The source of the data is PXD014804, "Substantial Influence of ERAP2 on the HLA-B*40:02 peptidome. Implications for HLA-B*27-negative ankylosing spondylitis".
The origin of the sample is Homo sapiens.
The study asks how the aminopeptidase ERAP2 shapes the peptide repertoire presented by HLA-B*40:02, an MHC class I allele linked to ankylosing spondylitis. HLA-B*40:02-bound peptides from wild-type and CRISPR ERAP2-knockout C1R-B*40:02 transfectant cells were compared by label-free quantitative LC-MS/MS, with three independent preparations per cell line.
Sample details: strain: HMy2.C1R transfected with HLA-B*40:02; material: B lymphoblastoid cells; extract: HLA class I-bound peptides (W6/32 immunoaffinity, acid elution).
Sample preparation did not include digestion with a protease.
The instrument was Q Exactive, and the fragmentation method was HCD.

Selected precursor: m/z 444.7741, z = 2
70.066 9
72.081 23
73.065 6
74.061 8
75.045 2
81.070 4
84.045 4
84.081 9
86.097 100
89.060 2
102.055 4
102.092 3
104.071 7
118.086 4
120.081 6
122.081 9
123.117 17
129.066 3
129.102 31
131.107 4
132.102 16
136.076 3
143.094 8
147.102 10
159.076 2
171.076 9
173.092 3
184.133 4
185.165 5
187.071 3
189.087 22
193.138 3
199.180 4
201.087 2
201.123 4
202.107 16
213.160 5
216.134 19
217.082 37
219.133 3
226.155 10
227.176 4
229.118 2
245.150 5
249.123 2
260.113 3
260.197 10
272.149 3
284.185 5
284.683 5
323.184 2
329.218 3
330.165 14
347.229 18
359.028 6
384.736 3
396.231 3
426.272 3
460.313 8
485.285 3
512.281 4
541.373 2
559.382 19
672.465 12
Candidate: SELVISKI
Match confidence: about even
Other candidates: TDILVSKI - about even
More than one sequence is compatible with the scan.
Precursor neutral mass: 887.534 Da
Fragment annotation, taking the likeliest candidate:
| m/z | ion |
|---|---|
| 72.081 | Imm-V |
| 84.045 | Imm-E-H2O |
| 84.081 | Imm-K-NH3 |
| 86.097 | Imm-L/I |
| 102.055 | Imm-E |
| 132.102 | y1 |
| 185.165 | int. LV-CO |
| 189.087 | a2 |
| 201.123 | int. IS |
| 213.160 | int. LV |
| 216.134 | int. SK |
| 217.082 | b2 |
| 260.197 | y2 |
| 329.218 | y3-H2O |
| 330.165 | b3 |
| 347.229 | y3 |
| 460.313 | y4 |
| 541.373 | y5-H2O |
| 559.382 | y5 |
| 672.465 | y6 |